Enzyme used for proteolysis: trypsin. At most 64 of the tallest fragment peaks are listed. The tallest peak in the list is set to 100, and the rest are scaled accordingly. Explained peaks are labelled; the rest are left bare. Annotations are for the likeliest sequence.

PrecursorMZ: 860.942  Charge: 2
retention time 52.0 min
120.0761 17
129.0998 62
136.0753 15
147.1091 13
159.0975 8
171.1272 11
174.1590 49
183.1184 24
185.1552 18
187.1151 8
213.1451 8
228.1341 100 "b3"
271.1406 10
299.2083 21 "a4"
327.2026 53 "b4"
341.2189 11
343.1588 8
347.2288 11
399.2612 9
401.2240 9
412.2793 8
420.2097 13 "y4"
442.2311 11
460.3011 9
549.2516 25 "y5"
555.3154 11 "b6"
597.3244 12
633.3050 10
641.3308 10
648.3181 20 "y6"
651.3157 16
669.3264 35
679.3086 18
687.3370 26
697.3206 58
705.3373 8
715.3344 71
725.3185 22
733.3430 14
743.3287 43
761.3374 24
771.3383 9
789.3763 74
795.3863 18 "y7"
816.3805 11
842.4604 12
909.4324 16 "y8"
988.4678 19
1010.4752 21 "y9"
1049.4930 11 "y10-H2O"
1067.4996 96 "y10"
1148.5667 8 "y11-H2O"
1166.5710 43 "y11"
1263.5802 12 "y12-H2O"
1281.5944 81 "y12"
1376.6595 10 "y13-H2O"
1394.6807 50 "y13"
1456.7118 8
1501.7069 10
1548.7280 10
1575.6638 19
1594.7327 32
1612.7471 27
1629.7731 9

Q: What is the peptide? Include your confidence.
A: GAVVIDVGTNFVEDASK, secure

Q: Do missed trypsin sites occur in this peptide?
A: Missed cleavages: none.

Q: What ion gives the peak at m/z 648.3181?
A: Peak m/z 648.3181 -> y6: the last 6 residues (VEDASK), charge 1+.

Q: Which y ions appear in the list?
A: y4, y5, y6, y7, y8, y9, y10, y11, y12 and y13.